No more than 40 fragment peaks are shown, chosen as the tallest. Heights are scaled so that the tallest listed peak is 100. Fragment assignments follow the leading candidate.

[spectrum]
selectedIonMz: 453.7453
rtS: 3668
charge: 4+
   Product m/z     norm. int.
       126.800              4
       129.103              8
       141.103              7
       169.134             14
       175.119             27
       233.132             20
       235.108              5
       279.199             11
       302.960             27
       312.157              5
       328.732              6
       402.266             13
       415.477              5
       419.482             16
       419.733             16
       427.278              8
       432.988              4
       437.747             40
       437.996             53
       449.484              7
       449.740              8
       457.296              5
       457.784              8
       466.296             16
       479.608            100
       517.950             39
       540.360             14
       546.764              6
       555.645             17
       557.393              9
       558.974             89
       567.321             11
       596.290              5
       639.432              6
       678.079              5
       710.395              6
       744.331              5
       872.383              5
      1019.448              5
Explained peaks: 479.608 is y(11)+++; 437.996 is precursor-CH4SO++++ isotope; 437.747 is precursor-CH4SO++++; 517.950 is y(12)+++; 175.119 is y(1); 233.132 is a(2); 555.645 is y(13)+++; 466.296 is y(7)++; 540.360 is y(4)-NH3; 402.266 is y(6)++; 567.321 is y(9)++; 279.199 is y(4)++; 557.393 is y(4); 449.740 is precursor-NH3++++ isotope; 427.278 is y(3)-NH3; 457.784 is y(7)-NH3++; 449.484 is precursor-NH3++++; 639.432 is y(5)-NH3; 710.395 is y(11)-NH3++; 328.732 is y(5)++; 312.157 is b(3)-CH4SO
Peptide call: M[+15.9949]LDFRSDQFVIIRR, secure, 99%
Chemical formula: C80H130N24O22S | Error: +0.5 ppm | Explained intensity: 65% | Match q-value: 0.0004 | Protein's organism: Homo sapiens | Order not shown by the fragments: F4-R5, S6-D7, I11-R13

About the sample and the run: Organism: Homo sapiens. Recorded for this sample: strain: HEK293; material: cells; extract: FLAG immunoprecipitation. Protease for the digest: trypsin. The instrument was Q Exactive HF, and the fragmentation method was HCD.